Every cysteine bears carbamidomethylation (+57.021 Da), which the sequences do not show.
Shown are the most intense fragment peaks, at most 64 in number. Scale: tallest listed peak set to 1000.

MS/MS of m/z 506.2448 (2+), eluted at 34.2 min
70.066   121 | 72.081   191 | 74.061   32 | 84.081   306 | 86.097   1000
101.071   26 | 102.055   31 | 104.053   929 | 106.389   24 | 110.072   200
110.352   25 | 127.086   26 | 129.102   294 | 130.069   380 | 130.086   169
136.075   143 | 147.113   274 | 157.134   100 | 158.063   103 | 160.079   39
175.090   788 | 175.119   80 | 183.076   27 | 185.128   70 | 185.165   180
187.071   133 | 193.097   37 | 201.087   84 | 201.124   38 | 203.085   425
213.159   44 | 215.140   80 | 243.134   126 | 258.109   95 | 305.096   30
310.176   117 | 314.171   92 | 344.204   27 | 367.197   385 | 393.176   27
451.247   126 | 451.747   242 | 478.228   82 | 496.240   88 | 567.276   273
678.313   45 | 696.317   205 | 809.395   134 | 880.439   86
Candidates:
#1 MALEAEGYK: confident
Modified residues: none | Monoisotopic mass: 1010.4743 Da | Explained intensity: 77% | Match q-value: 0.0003 | Residues the ladder does not order: none
What each peak is: {"86.097": "Imm-L/I", "104.053": "Imm-M", "175.090": "a2", "203.085": "b2", "367.197": "y3", "84.081": "Imm-K-NH3", "129.102": "y1-H2O", "147.113": "y1", "567.276": "y5", "696.317": "y6", "130.086": "y1-NH3", "136.075": "Imm-Y", "809.395": "y7", "187.071": "EG internal", "243.134": "LE internal", "310.176": "y2", "157.134": "AL-CO internal", "258.109": "AEG internal", "314.171": "ALE internal", "496.240": "y4", "880.439": "y8", "201.087": "EA internal", "478.228": "y4-H2O", "215.140": "LE-CO internal", "185.128": "AL internal", "678.313": "y6-H2O", "102.055": "Imm-E", "183.076": "EA-H2O internal"}

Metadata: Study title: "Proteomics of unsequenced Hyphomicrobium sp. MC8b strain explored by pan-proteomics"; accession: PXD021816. The analysed material came from Hyphomicrobium sp. MC8b. Sample conditions: strain: MC8b; material: cells; medium: mineral minimal medium; time: exponential phase; genome: PRJEB40967. The digesting enzyme was trypsin. The peptides were measured on Q Exactive HF.